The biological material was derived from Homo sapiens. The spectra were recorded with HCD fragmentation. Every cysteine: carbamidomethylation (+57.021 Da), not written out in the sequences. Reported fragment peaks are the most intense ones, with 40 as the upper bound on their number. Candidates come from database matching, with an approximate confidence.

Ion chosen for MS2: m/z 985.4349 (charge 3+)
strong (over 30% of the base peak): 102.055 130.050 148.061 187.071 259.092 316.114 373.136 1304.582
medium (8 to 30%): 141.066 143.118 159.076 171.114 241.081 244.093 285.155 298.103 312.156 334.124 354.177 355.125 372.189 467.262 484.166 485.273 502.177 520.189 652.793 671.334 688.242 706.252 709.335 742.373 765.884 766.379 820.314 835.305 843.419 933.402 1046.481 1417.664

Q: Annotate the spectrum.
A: 102.055 is immonium E; 130.050 is y1-18; 143.118 is a2; 148.061 is y1; 159.076 is internal GE-28; 171.114 is b2; 187.071 is internal GE; 244.093 is internal GEG; 259.092 is y2-18; 285.155 is b3; 316.114 is y3-18; 334.124 is y3; 354.177 is b4-18; 372.189 is b4; 373.136 is internal EGEG; 467.262 is b5-18; 485.273 is b5; 502.177 is y5-18; 520.189 is y5; 671.334 is b7; 688.242 is y7-18; 706.252 is y7; 742.373 is b8; 835.305 is y8; 843.419 is b9; 1304.582 is b13; 1417.664 is b14

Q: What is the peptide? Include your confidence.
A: AVNSLGEATCTAELIVETMEEGEGEGEE (prob. 99%)

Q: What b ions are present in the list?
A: b2, b3, b4, b5, b7, b8, b9, b13 and b14.